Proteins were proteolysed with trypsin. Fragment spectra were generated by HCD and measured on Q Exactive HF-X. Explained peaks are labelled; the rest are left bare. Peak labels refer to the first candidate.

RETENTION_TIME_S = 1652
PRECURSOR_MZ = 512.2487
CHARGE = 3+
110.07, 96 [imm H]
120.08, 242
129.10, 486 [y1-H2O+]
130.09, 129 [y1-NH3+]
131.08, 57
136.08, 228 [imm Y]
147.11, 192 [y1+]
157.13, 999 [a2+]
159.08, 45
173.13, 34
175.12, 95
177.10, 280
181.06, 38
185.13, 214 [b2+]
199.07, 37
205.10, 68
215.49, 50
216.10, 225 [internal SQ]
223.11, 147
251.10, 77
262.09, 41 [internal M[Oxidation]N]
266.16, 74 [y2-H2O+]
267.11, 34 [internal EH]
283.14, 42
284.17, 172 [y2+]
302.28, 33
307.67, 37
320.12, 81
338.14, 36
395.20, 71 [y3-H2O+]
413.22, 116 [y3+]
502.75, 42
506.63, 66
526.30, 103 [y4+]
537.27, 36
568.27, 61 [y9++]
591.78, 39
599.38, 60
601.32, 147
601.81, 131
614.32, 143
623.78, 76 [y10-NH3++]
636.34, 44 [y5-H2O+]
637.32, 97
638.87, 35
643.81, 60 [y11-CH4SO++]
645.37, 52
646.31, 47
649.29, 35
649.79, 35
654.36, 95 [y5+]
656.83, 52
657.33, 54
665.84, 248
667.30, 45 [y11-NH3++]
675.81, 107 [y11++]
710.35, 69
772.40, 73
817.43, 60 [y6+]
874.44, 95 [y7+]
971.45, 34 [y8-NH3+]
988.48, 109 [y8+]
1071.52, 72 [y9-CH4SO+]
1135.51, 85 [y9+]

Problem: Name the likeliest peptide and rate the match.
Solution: {"AISQM[Oxidation]NGYQIEHK": "confident, 99%"}

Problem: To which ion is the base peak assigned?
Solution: At m/z 157.13 the ion is a2+, which denotes the first 2 residues (AI), charge 1+, minus CO.

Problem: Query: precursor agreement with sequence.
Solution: The m/z should be 512.2488 in theory, so the error is -0.2 ppm.